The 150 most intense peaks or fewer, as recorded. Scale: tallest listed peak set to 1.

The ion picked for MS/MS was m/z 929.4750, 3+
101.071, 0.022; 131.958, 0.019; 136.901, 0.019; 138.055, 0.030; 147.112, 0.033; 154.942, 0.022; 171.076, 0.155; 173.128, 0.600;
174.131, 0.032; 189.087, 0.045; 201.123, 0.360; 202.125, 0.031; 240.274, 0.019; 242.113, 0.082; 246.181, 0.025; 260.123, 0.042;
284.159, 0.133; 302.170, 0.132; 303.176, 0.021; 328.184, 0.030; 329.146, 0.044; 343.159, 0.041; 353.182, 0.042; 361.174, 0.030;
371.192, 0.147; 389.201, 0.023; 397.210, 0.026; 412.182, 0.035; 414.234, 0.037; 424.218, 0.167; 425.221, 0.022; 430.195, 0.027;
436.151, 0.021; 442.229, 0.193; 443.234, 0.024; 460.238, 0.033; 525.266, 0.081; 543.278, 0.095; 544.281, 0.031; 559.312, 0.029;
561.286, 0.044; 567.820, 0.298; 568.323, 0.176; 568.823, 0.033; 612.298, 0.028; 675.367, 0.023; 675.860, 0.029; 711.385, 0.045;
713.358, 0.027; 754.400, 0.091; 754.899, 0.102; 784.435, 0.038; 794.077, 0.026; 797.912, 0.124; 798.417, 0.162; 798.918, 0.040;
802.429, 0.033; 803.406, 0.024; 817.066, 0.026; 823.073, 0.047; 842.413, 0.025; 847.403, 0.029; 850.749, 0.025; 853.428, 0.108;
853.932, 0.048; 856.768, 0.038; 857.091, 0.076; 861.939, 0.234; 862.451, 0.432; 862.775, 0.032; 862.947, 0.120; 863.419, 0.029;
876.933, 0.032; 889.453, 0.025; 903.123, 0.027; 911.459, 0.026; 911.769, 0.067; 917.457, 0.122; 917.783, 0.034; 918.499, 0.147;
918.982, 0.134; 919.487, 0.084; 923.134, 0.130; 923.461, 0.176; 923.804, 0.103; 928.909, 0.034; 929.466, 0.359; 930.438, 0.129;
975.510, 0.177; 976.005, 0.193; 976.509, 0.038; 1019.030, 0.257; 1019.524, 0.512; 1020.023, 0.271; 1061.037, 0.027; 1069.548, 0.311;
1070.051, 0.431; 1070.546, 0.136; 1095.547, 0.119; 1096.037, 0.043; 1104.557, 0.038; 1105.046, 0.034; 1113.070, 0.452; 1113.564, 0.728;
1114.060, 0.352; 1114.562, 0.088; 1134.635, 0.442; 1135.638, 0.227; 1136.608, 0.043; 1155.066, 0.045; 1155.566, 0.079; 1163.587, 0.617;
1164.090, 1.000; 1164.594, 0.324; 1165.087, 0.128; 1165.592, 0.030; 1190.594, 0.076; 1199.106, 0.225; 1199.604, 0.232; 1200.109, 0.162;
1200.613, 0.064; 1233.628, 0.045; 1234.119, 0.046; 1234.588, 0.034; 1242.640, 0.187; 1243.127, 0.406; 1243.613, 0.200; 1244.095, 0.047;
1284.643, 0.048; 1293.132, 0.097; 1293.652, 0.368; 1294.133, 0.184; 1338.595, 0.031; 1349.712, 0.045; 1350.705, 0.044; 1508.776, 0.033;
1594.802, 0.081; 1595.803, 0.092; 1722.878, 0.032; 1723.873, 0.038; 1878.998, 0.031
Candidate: SLTSATSTSNIQSSASQPPRPQQGQVK selected as M+1
Match confidence: fairly high
Modifications: none
Calculated monoisotopic mass: 2784.4002 Da
Assigned peaks:
1164.090,y22++ iso1
1113.564,y21++ iso1
1163.587,y22++
173.128,a2+
1019.524,y19++ iso1
1113.070,y21++
1134.635,y10+
1070.051,y20++ iso1
201.123,b2+
1114.060,y21++ iso2
1164.594,y22++ iso2
1069.548,y20++
567.820,y10++
1020.023,y19++ iso2
1019.030,y19++
861.939,y16++
1199.604,y23++ iso1
1135.638,y10+ iso1
1199.106,y23++
442.229,b5-H2O+
976.005,y18++ iso1
975.510,y18++
923.461,p-H2O+++ iso1
568.323,y10++ iso1
798.417,y15++ iso1
1200.109,y23++ iso2
171.076,TS-H2O internal
371.192,b4-H2O+
918.499,y17++
1070.546,y20++ iso2
284.159,b3-H2O+
302.170,b3+
923.134,p-H2O+++
1165.087,y22++ iso3
797.912,y15++
853.428,y16-NH3++
923.804,p-H2O+++ iso2
754.899,y14++ iso1
1293.132,y25++
543.278,b6-H2O+
754.400,y14++
1114.562,y21++ iso3
242.113,TSA-H2O internal
1155.566,y22-NH3++ iso1
1190.594,y23-NH3++
1200.613,y23++ iso3
1284.643,y25-NH3++
853.932,y16-NH3++ iso1
1234.119,y24-H2O++ iso1
1155.066,y22-NH3++
1349.712,y12+
189.087,TS internal
1233.628,y24-H2O++
561.286,b6+
1350.705,y12+ iso1
260.123,TSA internal
798.918,y15++ iso2
976.509,y18++ iso2
784.435,y7+
1723.873,y16+ iso1
1104.557,y21-NH3++
414.234,y4-NH3+
147.112,y1+
568.823,y10++ iso2
460.238,b5+
174.131,a2+ iso1
1722.878,y16+
202.125,b2+ iso1
544.281,b6-H2O+ iso1
361.174,TSAT internal
559.312,y5+
1061.037,y20-NH3++
246.181,y2+
443.234,b5-H2O+ iso1
389.201,b4+
675.367,y12++
101.071,immonium Q
303.176,b3+ iso1

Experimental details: The sample material stems from Homo sapiens. Sample conditions: fraction: 01. Protease: trypsin. Fragmentation used: HCD.